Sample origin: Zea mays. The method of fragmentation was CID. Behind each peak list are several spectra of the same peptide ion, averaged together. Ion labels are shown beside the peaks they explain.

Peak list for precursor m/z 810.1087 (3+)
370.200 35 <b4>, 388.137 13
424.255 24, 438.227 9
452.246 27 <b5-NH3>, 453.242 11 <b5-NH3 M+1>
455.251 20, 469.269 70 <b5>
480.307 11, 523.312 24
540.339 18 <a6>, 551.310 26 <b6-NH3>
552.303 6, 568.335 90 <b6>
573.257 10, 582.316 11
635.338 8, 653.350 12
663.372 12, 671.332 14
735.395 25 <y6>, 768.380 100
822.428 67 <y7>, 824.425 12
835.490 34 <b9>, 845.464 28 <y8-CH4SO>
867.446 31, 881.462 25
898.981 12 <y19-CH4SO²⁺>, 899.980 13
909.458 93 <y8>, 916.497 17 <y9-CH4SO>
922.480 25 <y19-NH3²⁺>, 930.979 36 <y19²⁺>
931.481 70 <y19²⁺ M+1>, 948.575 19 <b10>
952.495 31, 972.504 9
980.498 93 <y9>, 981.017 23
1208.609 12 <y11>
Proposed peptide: ALANVVPGLIGGSADLASSNM[Oxidation]TLLK (confidence 90%)
Modified residues: oxidation on M21; Calculated mass: 2427.3043 Da; Intensity explained: 66%; Bonds covered: 10 of 24; Protein match: Transketolase, chloroplastic (Q7SIC9); Position in protein: 378-402